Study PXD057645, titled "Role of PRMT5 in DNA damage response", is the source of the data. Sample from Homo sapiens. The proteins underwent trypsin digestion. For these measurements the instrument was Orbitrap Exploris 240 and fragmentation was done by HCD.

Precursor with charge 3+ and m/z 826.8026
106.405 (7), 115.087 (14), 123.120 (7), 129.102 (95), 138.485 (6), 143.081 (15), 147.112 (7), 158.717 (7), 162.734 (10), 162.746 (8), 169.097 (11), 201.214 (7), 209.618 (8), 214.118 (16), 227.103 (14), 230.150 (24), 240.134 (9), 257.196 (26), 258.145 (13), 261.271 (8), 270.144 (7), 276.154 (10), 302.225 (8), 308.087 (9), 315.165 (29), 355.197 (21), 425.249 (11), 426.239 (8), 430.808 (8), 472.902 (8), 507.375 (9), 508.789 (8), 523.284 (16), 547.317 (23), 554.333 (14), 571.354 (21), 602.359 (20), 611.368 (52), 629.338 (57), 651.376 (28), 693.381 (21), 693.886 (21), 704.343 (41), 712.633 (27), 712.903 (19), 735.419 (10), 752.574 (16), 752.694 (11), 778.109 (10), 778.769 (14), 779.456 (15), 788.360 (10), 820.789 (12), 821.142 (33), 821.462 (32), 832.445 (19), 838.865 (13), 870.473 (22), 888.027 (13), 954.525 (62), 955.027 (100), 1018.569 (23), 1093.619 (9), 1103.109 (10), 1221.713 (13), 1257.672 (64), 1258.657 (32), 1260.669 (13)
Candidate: AAATKKPAPEKKPAEKKPTTEEK
Probability correct: 99%
Competing matches: nothing close
Mods: none; Explained intensity: 71%; Cleavages seen: 12 of 22; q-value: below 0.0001; Protein: Large ribosomal subunit protein uL4 (RPL4, P36578); Position in protein: 401-423; Observed mass: 2477.386 Da; Residues the ladder does not order: P7-A8, P9-K11, P13-K16, P18-E21
Peak identities:
ion	m/z
a2	115.087
y1-H2O	129.102
b2	143.081
y1	147.112
int(PA)	169.097
b3	214.118
int(PE)	227.103
int(TK)	230.150
int(KK)	257.196
y2-H2O	258.145
y2	276.154
b4	315.165
int(PEK)	355.197
b5-H2O	425.249
b5-NH3	426.239
int(PAPEK)	523.284
b11^2	547.317
b6-NH3	554.333
b6	571.354
b12-H2O^2	602.359
b12^2	611.368
y11^2	629.338
b7-NH3	651.376
y12^2	693.381
y12^2 isotope	693.886
y6	704.343
precursor-H2O^3	820.789
y7	832.445
y15^2	870.473
b17^2	888.027
y17^2	954.525
y17^2 isotope	955.027
y18^2	1018.569
b11	1093.619
b12	1221.713
y11	1257.672